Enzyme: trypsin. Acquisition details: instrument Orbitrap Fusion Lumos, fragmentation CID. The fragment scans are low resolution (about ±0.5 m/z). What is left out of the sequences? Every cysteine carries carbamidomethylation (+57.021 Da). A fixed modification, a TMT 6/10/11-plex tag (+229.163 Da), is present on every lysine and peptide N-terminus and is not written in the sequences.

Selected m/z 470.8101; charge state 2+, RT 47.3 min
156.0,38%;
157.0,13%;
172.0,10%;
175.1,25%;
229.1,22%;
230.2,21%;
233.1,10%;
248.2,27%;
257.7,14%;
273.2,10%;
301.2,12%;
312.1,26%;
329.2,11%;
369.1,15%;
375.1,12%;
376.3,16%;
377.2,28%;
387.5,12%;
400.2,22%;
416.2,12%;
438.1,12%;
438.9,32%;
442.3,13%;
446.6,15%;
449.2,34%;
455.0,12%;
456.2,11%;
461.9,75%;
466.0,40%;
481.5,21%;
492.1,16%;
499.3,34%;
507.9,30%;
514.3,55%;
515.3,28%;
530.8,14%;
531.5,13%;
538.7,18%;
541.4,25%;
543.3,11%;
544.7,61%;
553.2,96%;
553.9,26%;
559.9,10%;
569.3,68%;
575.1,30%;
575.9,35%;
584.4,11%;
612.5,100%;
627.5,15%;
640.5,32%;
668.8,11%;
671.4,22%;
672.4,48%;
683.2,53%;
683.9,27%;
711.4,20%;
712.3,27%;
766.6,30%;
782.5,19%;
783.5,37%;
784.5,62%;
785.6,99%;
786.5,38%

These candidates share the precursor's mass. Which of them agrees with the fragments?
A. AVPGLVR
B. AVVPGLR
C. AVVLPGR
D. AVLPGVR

C. Matched b and y ions: 8 for A, 8 for B, 10 for C and 6 for D.

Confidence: 90%
Peak identities: 175.1 is y1, 273.2 is a1, 301.2 is b1, 329.2 is y3, 400.2 is b2, 442.3 is y4, 461.9 is precursor-H2O 2+, 481.5 is b3-H2O, 499.3 is b3, 541.4 is y5, 612.5 is b4, 640.5 is y6, 766.6 is b6